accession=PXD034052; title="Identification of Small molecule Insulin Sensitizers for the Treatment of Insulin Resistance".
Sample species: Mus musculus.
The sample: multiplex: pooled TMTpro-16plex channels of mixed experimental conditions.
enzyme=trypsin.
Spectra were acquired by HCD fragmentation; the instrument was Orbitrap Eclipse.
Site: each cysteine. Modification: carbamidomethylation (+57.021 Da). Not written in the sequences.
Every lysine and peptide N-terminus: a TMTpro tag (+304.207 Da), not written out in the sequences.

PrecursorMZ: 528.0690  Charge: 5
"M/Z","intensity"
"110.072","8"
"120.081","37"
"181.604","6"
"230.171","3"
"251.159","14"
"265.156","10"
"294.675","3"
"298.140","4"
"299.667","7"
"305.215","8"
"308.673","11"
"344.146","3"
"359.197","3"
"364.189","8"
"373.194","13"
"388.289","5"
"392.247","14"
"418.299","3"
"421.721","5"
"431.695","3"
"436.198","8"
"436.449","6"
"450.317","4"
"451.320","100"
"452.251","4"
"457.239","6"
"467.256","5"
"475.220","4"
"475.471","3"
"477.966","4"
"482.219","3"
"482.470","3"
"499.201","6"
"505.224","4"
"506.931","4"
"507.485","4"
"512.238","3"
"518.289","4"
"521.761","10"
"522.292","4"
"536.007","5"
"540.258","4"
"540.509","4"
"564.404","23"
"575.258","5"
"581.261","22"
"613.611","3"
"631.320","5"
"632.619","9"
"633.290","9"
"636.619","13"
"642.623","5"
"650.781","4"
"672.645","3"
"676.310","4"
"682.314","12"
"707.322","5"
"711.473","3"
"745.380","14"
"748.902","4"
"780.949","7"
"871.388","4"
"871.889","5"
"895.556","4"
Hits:
- SHSEPAEFSAQLDPSFIK, carrying a calcium ion in place of two protons (+37.947 Da) at an undetermined site | 90%
Source protein: 3-mercaptopyruvate sulfurtransferase (Mpst, Q99J99)
Assigned peaks: y1 at 451.320, y2 at 564.404, y3 at 711.473, y5 at 895.556, b1 at 392.247, b2++ at 265.156, b3++ at 308.673, b4 at 745.380, b4++ at 373.194, b5++ at 421.721, b6++ at 457.239, b7++ at 521.761, b13++ at 871.388, b3-H2O++ at 299.667, b4-H2O++ at 364.189, internal-EPA at 298.140, imm(H) at 110.072, imm(F) at 120.081, tag ion at 305.215, b13++ M+1 at 871.889